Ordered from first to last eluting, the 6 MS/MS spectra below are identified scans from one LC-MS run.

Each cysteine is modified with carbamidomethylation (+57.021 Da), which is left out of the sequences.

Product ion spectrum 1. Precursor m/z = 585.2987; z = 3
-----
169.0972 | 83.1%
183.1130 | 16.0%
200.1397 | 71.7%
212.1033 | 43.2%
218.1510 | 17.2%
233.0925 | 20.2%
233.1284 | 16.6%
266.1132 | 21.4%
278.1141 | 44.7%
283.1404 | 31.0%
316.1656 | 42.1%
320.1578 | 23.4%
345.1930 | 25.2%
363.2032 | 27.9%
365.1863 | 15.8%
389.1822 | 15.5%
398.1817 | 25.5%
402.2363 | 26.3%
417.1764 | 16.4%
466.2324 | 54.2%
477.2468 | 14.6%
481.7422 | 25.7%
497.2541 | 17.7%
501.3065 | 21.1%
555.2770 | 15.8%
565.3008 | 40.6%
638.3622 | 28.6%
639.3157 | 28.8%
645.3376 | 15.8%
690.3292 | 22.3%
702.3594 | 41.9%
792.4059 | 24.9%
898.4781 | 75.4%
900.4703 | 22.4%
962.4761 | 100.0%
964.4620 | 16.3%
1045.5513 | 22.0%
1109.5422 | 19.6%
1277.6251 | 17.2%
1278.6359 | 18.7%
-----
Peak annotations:
- 218.15: y2+ +AK
- 1109.54: y9+
- 555.28: y9++
- 1277.63: y11+ +PA
- 639.32: y11++
- 200.14: b2+ +AK
- 363.20: b3+ +Y
- 477.25: b4+ +N
- 645.34: b6+ +PA
- 183.11: b2-NH3+
- 345.19: b3-H2O+
- 283.14: NPA internal
- 398.18: PYH internal
- 497.25: PYHV internal
- 1278.64: y11+ isotope
Candidates:
#1 AKYNPAYPYHVTMAK (highly likely, 90%)
Precursor neutral mass: 1752.874 Da

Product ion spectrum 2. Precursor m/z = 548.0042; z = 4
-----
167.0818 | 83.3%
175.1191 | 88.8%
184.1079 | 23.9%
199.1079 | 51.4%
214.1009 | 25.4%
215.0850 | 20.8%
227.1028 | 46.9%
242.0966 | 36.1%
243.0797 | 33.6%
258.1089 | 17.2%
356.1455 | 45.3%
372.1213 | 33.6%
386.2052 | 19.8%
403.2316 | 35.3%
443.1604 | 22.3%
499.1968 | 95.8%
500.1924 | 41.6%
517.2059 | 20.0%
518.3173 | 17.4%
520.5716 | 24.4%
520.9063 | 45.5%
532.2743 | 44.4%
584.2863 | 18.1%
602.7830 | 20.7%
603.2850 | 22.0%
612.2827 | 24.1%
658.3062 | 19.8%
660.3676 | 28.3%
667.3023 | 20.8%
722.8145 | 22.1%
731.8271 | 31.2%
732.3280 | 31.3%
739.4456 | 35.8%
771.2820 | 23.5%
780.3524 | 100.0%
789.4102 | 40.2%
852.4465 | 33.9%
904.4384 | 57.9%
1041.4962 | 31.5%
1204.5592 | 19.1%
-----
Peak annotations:
- 175.12: y1+ +R
- 403.23: y3+ +LD
- 532.27: y4+ +E
- 660.37: y5+ +K
- 789.41: y6+ +E
- 904.44: y7+ +D
- 1041.50: y8+ +H
- 1204.56: y9+ +Y
- 602.78: y9++
- 667.30: y10++ +E
- 731.83: y11++ +E
- 780.35: y12++ +P
- 520.57: y12+++
- 517.21: b5+
- 386.21: y3-NH3+
- 658.31: y10-H2O++
- 722.81: y11-H2O++
- 242.10: b2-H2O+
- 243.08: b2-NH3+
- 372.12: b3-NH3+
- 443.16: b4-NH3+
- 499.20: b5-H2O+
- 612.28: b6-H2O+
- 199.11: PE-CO internal
- 227.10: PE internal
- 258.11: EAG internal
- 356.15: PEE internal
- 520.91: y12+++ isotope
- 603.29: y9++ isotope
- 732.33: y11++ isotope
Candidates:
#1 QMEAGLPEEYHDEKELDR (almost certain, 99%)
Precursor neutral mass: 2187.988 Da

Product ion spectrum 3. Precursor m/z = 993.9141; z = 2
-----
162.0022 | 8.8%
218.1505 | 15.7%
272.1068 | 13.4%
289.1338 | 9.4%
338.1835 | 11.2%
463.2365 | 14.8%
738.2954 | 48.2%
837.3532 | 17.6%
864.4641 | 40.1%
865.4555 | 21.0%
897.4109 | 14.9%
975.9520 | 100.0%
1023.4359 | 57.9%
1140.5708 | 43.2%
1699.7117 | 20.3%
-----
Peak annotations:
- 218.15: y2+ +AK
- 463.24: y4+ +NM
- 738.30: y6+ +CD
- 837.35: y7+ +V
- 1023.44: y8+ +W
- 289.13: b2+ +CK
- 272.11: b2-NH3+
Candidates:
#1 CKGCAQCVWVCDNMAK (highly likely, 90%)
Precursor neutral mass: 1985.814 Da

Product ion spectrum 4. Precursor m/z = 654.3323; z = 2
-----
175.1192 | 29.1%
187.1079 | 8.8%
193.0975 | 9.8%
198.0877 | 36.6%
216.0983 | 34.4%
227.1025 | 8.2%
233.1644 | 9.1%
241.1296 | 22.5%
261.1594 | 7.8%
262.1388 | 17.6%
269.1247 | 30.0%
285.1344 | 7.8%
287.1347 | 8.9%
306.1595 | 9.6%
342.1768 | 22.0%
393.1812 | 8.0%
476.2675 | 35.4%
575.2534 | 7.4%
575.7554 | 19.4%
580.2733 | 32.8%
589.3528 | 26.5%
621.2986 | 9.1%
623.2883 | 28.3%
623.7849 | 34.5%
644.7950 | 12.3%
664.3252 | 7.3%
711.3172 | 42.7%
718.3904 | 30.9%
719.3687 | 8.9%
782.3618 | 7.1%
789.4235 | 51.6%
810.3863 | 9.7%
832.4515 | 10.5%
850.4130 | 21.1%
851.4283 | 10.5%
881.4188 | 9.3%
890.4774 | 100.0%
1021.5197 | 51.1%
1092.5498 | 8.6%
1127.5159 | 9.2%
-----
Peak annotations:
- 175.12: y1+ +R
- 306.16: y2+ +M
- 476.27: y4+ +GI
- 589.35: y5+ +I
- 718.39: y6+ +E
- 789.42: y7+ +A
- 890.48: y8+ +T
- 1021.52: y9+ +M
- 1092.55: y10+ +A
- 216.10: b3+ +AGS
- 287.13: b4+ +A
- 198.09: b3-H2O+
- 269.12: b4-H2O+
Candidates:
#1 AGSAMTAEIGIMR (highly likely, 90%)
Precursor neutral mass: 1306.650 Da

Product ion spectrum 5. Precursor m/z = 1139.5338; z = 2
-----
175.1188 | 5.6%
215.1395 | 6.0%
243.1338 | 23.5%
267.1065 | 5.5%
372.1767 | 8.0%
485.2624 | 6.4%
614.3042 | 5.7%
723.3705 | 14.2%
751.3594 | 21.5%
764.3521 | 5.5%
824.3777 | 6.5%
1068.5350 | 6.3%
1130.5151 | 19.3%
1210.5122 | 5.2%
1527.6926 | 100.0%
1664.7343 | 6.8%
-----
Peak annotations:
- 175.12: y1+ +R
- 1068.54: y9+
- 1527.69: y13+
- 764.35: y13++
- 1664.73: y14+ +H
- 243.13: b2+ +EI
- 485.26: b4+ +LE
- 614.30: b5+ +E
- 751.36: b6+ +H
- 1210.51: b10+
- 824.38: y14-NH3++
- 215.14: a2+
- 723.37: a6+
- 1130.52: precursor-H2O++
- 267.11: EH internal
- 372.18: LEE internal
Candidates:
#1 EILEEHPMCAGCAMTLFIR (highly likely, 90%)
Precursor neutral mass: 2277.053 Da

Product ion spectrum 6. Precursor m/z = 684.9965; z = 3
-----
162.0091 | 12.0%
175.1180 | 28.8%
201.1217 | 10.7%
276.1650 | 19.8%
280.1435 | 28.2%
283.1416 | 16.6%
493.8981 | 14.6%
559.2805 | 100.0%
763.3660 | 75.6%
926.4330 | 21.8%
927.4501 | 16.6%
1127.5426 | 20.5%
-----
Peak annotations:
- 175.12: y1+ +R
- 276.17: y2+ +T
- 559.28: y5+ +PGE
- 280.14: y5++
- 763.37: y7+ +GF
- 926.43: y8+ +Y
- 1127.54: b10+
Candidates:
#1 AGIWNHVMAFYGFPGETR (highly likely, 90%)
Precursor neutral mass: 2051.968 Da

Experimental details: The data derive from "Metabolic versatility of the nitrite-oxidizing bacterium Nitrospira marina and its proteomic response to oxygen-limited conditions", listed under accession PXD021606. Source species: Nitrospira marina Nb-295. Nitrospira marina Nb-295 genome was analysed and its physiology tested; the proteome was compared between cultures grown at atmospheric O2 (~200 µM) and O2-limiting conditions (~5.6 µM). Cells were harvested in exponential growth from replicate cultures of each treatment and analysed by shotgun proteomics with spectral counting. Enzymatic digestion was performed using trypsin. The instrument used was Q Exactive.